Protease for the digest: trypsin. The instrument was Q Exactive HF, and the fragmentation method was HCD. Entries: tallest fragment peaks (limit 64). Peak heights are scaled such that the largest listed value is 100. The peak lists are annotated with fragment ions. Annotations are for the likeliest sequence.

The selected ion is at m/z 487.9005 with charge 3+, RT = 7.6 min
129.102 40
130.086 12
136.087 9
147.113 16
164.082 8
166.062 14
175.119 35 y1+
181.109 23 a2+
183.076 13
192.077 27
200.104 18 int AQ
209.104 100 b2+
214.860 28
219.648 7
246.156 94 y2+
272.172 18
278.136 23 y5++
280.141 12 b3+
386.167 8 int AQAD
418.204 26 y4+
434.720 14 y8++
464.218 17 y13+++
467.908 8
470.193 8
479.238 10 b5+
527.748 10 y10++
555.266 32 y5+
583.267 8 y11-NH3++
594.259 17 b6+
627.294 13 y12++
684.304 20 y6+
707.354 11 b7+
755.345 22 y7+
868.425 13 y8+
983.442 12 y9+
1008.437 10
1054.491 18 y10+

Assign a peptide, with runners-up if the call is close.
AHAQADLAEHGDAR - 99%